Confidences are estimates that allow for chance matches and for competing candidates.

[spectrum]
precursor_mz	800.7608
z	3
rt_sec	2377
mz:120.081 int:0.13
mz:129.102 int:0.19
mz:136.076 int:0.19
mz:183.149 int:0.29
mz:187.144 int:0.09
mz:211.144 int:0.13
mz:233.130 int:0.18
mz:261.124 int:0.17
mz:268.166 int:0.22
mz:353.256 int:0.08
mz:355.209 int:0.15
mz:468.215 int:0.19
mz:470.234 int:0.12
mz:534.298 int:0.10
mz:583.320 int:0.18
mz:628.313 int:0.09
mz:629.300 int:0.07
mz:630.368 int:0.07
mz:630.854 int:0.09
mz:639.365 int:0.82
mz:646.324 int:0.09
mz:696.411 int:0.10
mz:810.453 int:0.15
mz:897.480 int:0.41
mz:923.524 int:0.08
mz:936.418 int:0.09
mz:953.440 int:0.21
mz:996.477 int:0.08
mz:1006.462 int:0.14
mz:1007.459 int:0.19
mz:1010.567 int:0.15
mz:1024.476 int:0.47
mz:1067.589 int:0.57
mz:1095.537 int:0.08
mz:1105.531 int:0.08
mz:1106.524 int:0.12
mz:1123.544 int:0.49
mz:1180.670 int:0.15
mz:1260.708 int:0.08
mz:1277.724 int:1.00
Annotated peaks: 355.21 y3 +HAK, 470.23 y4 +D, 583.32 y5 +L, 696.41 y6 +I, 810.45 y7 +N, 897.48 y8 +S, 1010.57 y9 +L, 1067.59 y10 +G, 534.30 y10++, 1180.67 y11 +L, 1277.72 y12 +P, 639.37 y12++, 261.12 b2 +PY, 646.32 b6, 953.44 b9 +YSG, 1024.48 b10 +A, 1123.54 b11 +V, 129.10 y1-H2O, 1260.71 y12-NH3, 630.85 y12-NH3++, 628.31 b6-H2O, 629.30 b6-NH3, 936.42 b9-NH3, 1006.46 b10-H2O, 1007.46 b10-NH3, 1105.53 b11-H2O, 1106.52 b11-NH3, 233.13 a2, 996.48 a10, 183.15 int(PL-CO), 211.14 int(PL), 268.17 int(AVP), 136.08 Y immonium
Sequences that fit:
1) PYLGNTYSGAVPLGLSNILDHAK (near certain, 99%)
Mass error: +5.0 ppm; Intensity explained: 91%; Bonds covered: 14 of 22; Neutral mass: 2399.261 Da; Termini: one end was not made by the enzyme

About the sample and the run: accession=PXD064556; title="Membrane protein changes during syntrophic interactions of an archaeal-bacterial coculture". Species listed for the study: Nitratidesulfovibrio vulgaris str. Hildenborough and Methanococcus maripaludis S2. Digestion of the proteins employed trypsin. Setup: Orbitrap Exploris 480, HCD.